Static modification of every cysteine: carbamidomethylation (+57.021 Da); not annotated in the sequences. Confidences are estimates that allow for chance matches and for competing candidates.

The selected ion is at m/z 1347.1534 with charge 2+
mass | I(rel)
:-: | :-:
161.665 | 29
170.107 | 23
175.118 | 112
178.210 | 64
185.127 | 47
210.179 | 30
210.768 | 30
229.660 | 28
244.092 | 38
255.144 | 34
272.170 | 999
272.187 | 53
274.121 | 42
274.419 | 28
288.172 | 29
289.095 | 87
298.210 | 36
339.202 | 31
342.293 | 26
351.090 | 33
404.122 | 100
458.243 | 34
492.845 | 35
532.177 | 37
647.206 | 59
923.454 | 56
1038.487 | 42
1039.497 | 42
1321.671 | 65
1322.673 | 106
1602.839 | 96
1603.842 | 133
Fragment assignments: 175.118 = y1; 272.170 = y2; 923.454 = y7; 1038.487 = y8; 1321.671 = y11; 1602.839 = y14; 185.127 = b2; 298.210 = b3; 458.243 = b4; 255.144 = y2-17; 244.092 = QD internal; 274.121 = IC internal; 289.095 = CQ internal; 339.202 = PAIG internal; 404.122 = CQD internal; 532.177 = CQDQ internal; 1039.497 = y8 13C; 1603.842 = y14 13C
Best candidate: LAICQDQDFPAIGLIDLFEFDPR [90%]
Modifications: only the fixed ones
Chemical formula: C123H185N29O37S
Mass error: -10.6 ppm
Intensity explained: 78%
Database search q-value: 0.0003
Source protein: GCN5-related N-acetyltransferase (Fjoh_0017, A5FP08)
Position in protein: 65-87

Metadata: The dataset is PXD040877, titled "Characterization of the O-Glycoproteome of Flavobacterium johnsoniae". The sample was obtained from Flavobacterium johnsoniae UW101. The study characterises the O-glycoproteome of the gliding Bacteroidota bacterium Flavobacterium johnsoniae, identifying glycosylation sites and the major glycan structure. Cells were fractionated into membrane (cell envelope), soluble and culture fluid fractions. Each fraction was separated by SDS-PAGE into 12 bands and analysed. Experimental condition: strain: UW101; material: soluble fraction; extract: SDS-PAGE gel bands, trypsin digest. Digest: trypsin. Acquired on Orbitrap Fusion Lumos.